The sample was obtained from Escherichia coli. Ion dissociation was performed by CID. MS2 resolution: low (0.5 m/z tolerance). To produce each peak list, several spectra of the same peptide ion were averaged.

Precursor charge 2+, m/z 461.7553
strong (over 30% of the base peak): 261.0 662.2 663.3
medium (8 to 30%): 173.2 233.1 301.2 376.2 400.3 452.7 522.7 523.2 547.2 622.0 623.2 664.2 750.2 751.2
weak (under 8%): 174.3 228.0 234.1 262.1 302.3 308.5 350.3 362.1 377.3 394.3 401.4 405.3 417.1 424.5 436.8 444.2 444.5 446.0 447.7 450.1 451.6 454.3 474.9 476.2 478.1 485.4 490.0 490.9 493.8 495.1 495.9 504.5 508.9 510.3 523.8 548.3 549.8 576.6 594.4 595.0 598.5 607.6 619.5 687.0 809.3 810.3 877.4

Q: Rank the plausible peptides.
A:
* IFDFVKPG 99%

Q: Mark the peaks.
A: [(173.2, "y2"), (233.1, "a2"), (261.0, "b2"), (301.2, "y3"), (376.2, "b3"), (377.3, "b3 13C"), (400.3, "y4"), (405.3, "y7^2+"), (452.7, "prec-H2O^2+"), (523.2, "b4"), (547.2, "y5"), (622.0, "b5"), (662.2, "y6"), (750.2, "b6"), (809.3, "y7")]

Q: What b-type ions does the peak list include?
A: b2, b3, b4, b5 and b6.